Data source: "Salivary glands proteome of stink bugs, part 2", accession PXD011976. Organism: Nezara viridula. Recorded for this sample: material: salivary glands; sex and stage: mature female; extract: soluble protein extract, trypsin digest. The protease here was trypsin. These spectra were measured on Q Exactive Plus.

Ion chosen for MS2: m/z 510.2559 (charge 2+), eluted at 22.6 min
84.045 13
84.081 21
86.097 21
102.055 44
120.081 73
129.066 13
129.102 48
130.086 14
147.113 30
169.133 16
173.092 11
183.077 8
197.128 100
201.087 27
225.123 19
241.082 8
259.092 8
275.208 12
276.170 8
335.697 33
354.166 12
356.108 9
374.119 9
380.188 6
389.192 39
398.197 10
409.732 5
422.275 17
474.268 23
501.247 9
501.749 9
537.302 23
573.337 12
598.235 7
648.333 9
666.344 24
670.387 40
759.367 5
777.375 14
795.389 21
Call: [-17.0265]-QIEEDFKK (0.99)
Mods: cyclisation to pyroglutamate on the N-terminus; Error: +0.1 ppm; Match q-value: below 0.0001; Protein's organism: Nezara viridula; Precursor neutral mass: 1018.497 Da
Annotation:
84.045 → a1
84.081 → Imm-K-NH3
86.097 → Imm-L/I
102.055 → Imm-E
120.081 → Imm-F
129.102 → y1-H2O
130.086 → y1-NH3
147.113 → y1
197.128 → a2
225.123 → b2
241.082 → internal EE-H2O
259.092 → internal EE
275.208 → y2
276.170 → internal FK
354.166 → b3
356.108 → internal EED-H2O
374.119 → internal EED
389.192 → y6-H2O++
398.197 → y6++
422.275 → y3
501.247 → precursor-H2O++
501.749 → precursor-H2O++ iso1
537.302 → y4
598.235 → b5
648.333 → y5-H2O
666.344 → y5
777.375 → y6-H2O
795.389 → y6